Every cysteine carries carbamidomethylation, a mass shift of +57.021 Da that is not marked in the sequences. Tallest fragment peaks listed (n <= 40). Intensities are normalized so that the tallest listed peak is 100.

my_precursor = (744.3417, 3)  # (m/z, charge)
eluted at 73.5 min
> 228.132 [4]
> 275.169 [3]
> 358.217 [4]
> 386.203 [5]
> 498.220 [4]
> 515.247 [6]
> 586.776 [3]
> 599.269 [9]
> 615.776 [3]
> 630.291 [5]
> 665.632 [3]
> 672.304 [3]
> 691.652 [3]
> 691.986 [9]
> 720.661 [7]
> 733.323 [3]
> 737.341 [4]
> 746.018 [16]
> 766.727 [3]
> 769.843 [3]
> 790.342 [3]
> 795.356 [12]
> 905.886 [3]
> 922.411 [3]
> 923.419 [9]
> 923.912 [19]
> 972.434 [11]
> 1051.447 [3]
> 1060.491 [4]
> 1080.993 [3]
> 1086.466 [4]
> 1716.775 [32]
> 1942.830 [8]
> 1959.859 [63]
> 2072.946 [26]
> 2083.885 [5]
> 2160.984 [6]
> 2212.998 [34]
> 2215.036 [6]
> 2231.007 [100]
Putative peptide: ASLNEQDYLHSFMSTMTQK - 90%
Formula: C95H147N25O33S2 | Monoisotopic mass: 2230.0035 Da | Mass error: -0.1 ppm | Explained intensity: 67% | Observed mass: 2230.003 Da | Residues the ladder does not order: Q6-D7, Y8-L9, S11-T17, Q18-K19
Marked peaks: 275.169 is y2, 386.203 is b4, 498.220 is b5-NH3, 515.247 is b5, 599.269 is y10^2, 691.652 is y17^3, 720.661 is y18^3, 737.341 is y12^2, 923.419 is y15^2, 923.912 is y15^2+i, 1060.491 is y9, 1716.775 is y14, 1942.830 is y16-NH3, 1959.859 is y16, 2072.946 is y17, 2231.007 is precursor

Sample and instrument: The sample material stems from Flavobacterium johnsoniae. Sample conditions: medium: CYE medium. enzyme=trypsin. Spectra from timsTOF Pro.